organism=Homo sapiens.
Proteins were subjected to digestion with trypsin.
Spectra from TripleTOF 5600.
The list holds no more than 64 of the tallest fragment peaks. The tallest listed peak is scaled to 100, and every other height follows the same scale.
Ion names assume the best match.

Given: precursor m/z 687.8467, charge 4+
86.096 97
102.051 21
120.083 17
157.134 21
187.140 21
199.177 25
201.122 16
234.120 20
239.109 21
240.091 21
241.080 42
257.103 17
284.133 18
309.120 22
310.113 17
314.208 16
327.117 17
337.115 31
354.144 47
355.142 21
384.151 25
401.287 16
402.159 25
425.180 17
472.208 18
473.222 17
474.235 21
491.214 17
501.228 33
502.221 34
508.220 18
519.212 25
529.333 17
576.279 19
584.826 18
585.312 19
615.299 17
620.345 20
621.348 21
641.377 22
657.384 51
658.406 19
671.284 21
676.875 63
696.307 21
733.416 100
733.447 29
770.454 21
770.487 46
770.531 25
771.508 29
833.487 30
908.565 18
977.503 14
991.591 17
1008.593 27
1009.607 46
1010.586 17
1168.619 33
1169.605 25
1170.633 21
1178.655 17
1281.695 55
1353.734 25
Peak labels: 401.287 (y3), 770.487 (y6), 1008.593 (y8), 1168.619 (y9), 1281.695 (y10), 676.875 (y11^2+), 733.416 (y12^2+), 833.487 (y14^2+), 519.212 (b4), 241.080 (b2-17), 354.144 (b3-18), 314.208 (int SII), 402.159 (int GSQE), 425.180 (int NFY), 86.096 (immonium L/I), 120.083 (immonium F)
Sequences that fit:
#1 EQNFYGSQESIIALC[Carbamidomethyl]THLQQLIR	probable
Molecular formula: C120H190N34O38S; Precursor mass error: -4.5 ppm; Intensity explained: 38%; Bonds covered: 9 of 22; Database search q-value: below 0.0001; From protein: Damage-control phosphatase ARMT1 (ARMT1, Q9H993); Protein positions: 145-167; Order not fixed by the main ion series: E1-F4, Y5-E9, S10-I11, T16-H17, L18-Q20, L21-R23